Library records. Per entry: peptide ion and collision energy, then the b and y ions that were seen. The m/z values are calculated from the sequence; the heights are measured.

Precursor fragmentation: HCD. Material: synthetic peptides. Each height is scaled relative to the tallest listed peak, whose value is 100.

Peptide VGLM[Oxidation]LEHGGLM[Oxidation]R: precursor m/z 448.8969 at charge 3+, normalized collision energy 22
[
157.10:5.0 "b_2"
270.18:1.0 "b_3"
343.67:2.0 "y_6²⁺"
398.70:3.0 "b_7²⁺"
408.20:1.0 "y_7²⁺"
417.22:1.0 "b_4"
464.74:5.0 "y_8²⁺"
538.25:18.0 "y_9²⁺"
549.28:5.0 "y_5"
594.80:22.0 "y_10²⁺"
623.31:100.0 "y_11²⁺"
686.34:2.0 "y_6"
]

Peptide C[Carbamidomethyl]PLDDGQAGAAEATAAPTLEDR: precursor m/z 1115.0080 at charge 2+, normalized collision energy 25
[
175.12:6.8 "y_1"
290.15:6.8 "y_2"
371.17:12.2 "b_3"
419.19:9.5 "y_3"
486.20:10.8 "b_4"
532.27:1.4 "y_4"
601.23:13.5 "b_5"
658.25:1.4 "b_6"
730.37:100.0 "y_6"
786.31:13.5 "b_7"
801.41:44.6 "y_7"
857.35:20.3 "b_8"
872.45:21.6 "y_8"
914.37:5.4 "b_9"
973.49:28.4 "y_9"
985.40:16.2 "b_10"
986.47:8.1 "y_20²⁺"
1034.99:8.1 "y_21²⁺"
1044.53:25.7 "y_10"
1056.44:10.8 "b_11"
1173.57:23.0 "y_11"
1185.48:13.5 "b_12"
1244.61:27.0 "y_12"
1256.52:10.8 "b_13"
1315.65:9.5 "y_13"
1357.57:10.8 "b_14"
1372.67:32.4 "y_14"
1428.61:17.6 "b_15"
1443.71:21.6 "y_15"
1499.64:36.5 "b_16"
1571.77:1.4 "y_16"
1628.79:9.5 "y_17"
1743.81:2.7 "y_18"
]

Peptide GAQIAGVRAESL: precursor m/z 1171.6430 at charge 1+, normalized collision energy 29
[
257.12:22.0 "b_3"
370.21:18.0 "b_4"
441.25:12.0 "b_5"
498.27:16.0 "b_6"
575.31:6.0 "y_5"
597.34:30.0 "b_7"
731.40:8.0 "y_7"
753.44:46.0 "b_8"
802.44:14.0 "y_8"
915.53:6.0 "y_9"
953.52:100.0 "b_10"
1040.55:22.0 "b_11"
1043.58:6.0 "y_10"
]

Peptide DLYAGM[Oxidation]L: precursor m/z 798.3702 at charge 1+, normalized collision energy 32
[
229.12:100.0 "b_2"
279.14:93.0 "y_2"
336.16:57.0 "y_3"
392.18:83.0 "b_3"
407.20:35.0 "y_4"
463.22:19.0 "b_4"
520.24:39.0 "b_5"
570.26:21.0 "y_5"
]

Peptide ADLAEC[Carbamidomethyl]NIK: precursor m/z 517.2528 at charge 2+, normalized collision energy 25
[
147.11:6.0 "y_1"
187.07:19.0 "b_2"
260.20:2.0 "y_2"
300.16:34.0 "b_3"
367.68:2.0 "y_6²⁺"
371.19:10.0 "b_4"
374.24:3.0 "y_3"
424.22:48.0 "y_7²⁺"
481.73:3.0 "y_8²⁺"
500.24:4.0 "b_5"
534.27:21.0 "y_4"
663.31:76.0 "y_5"
734.35:100.0 "y_6"
847.43:32.0 "y_7"
887.39:2.0 "b_8"
962.46:6.0 "y_8"
]

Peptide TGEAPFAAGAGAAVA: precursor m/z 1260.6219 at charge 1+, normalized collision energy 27
[
359.16:17.0 "b_4"
587.31:24.0 "y_8"
603.28:19.0 "b_6"
658.35:13.0 "y_9"
674.31:59.0 "b_7"
745.35:100.0 "b_8"
802.37:48.0 "b_9"
873.41:88.0 "b_10"
902.47:78.0 "y_11"
930.43:48.0 "b_11"
973.51:24.0 "y_12"
1001.47:92.0 "b_12"
1072.51:98.0 "b_13"
1171.57:77.0 "b_14"
]

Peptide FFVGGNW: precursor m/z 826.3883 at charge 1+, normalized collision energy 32
[
205.10:22.0 "y_1"
295.14:100.0 "b_2"
319.14:32.0 "y_2"
376.16:7.0 "y_3"
433.18:14.0 "y_4"
532.25:17.0 "y_5"
]

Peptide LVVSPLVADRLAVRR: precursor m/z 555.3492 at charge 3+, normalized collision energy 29
[
175.12:18.0 "y_1"
213.16:49.0 "b_2"
312.23:6.0 "b_3"
385.76:13.0 "y_6²⁺"
399.26:3.0 "b_4"
478.79:2.0 "y_8²⁺"
528.33:2.0 "y_9²⁺"
584.87:2.0 "y_10²⁺"
633.39:34.0 "y_11²⁺"
676.91:48.0 "y_12²⁺"
726.44:100.0 "y_13²⁺"
775.98:10.0 "y_14²⁺"
]

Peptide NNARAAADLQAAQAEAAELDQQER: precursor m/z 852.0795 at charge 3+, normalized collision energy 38
[
175.12:22.0 "y_1"
229.09:6.0 "b_2"
300.13:2.0 "b_3"
304.16:5.0 "y_2"
392.69:12.0 "b_8²⁺"
432.22:7.0 "y_3"
449.23:10.0 "b_9²⁺"
456.23:6.0 "b_4"
513.26:16.0 "b_10²⁺"
527.27:4.0 "b_5"
548.78:16.0 "b_11²⁺"
560.28:48.0 "y_4"
584.30:3.0 "b_12²⁺"
598.31:7.0 "b_6"
669.34:11.0 "b_7"
675.31:18.0 "y_5"
683.84:4.0 "b_14²⁺"
784.37:100.0 "b_8"
788.39:20.0 "y_6"
897.45:28.0 "b_9"
917.43:19.0 "y_7"
988.47:26.0 "y_8"
1025.51:17.0 "b_10"
1059.51:23.0 "y_9"
1096.55:9.0 "b_11"
1167.59:14.0 "b_12"
1188.55:15.0 "y_10"
1190.56:3.0 "b_23²⁺"
1259.59:16.0 "y_11"
1295.65:3.0 "b_13"
1387.64:4.0 "y_12"
1458.68:3.0 "y_13"
]

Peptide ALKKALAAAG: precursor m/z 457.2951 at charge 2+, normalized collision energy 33
[
147.08:100.0 "y_2"
185.13:48.7 "b_2"
218.11:10.3 "y_3"
289.15:5.1 "y_4"
313.22:10.3 "b_3"
348.74:17.9 "b_7²⁺"
365.23:5.1 "y_8²⁺"
384.26:43.6 "b_8²⁺"
419.78:10.3 "b_9²⁺"
421.78:5.1 "y_9²⁺"
441.32:16.7 "b_4"
512.36:60.3 "b_5"
601.37:15.4 "y_7"
625.44:32.1 "b_6"
696.48:61.5 "b_7"
729.46:38.5 "y_8"
767.51:66.7 "b_8"
838.55:2.6 "b_9"
]

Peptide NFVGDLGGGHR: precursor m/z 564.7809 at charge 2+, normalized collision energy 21
[
175.12:5.0 "y_1"
262.12:71.0 "b_2"
312.18:2.0 "y_2"
361.19:56.0 "b_3"
369.20:2.0 "y_3"
384.69:2.0 "y_8²⁺"
418.21:4.0 "b_4"
426.22:6.0 "y_4"
434.23:44.0 "y_9²⁺"
483.24:26.0 "y_5"
507.76:17.0 "y_10²⁺"
533.24:9.0 "b_5"
596.33:17.0 "y_6"
646.32:6.0 "b_6"
711.35:10.0 "y_7"
768.37:100.0 "y_8"
867.44:68.0 "y_9"
954.44:3.0 "b_10"
]